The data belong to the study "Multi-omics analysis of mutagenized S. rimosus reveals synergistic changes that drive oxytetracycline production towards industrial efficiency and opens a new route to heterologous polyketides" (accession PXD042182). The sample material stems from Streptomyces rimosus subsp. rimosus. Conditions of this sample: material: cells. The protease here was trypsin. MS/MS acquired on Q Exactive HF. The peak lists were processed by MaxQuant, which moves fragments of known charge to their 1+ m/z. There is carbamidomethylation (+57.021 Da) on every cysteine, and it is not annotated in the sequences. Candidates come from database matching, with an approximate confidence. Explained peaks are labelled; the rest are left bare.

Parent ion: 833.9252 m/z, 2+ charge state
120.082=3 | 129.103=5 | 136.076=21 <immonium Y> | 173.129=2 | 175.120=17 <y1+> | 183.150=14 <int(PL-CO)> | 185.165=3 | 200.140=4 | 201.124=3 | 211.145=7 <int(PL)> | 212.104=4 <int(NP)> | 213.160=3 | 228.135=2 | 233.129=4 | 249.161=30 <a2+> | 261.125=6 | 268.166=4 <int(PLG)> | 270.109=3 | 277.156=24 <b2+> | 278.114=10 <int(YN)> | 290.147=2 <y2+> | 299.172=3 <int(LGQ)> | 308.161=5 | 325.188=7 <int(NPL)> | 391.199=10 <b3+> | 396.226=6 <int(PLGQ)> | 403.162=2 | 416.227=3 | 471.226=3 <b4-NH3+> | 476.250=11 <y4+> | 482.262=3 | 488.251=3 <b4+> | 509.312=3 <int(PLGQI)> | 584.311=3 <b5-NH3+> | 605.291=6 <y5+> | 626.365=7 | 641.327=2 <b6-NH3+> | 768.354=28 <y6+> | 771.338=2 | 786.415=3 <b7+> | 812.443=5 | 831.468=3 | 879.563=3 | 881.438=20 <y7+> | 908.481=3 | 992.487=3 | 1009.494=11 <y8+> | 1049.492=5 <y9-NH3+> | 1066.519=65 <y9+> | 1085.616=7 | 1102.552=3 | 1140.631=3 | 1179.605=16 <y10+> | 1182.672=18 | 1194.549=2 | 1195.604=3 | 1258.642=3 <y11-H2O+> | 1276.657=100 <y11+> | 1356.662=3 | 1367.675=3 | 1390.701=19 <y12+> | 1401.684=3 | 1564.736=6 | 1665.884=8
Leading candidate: IYNPLGQIYESVDR (very strong)
Modified residues: none | Calculated mass: 1665.8362 Da | Precursor mass error: -0.2 ppm | Explained intensity: 77% | Bond coverage: 11 of 13 | Protein: Pyruvate dehydrogenase E1 component (aceE1, A0ABY3Z6V9) | Position in protein: 554-567 | Taxon: Streptomyces rimosus | Precursor neutral mass: 1665.836 Da | Order not shown by the fragments: I1-Y2, S11-V12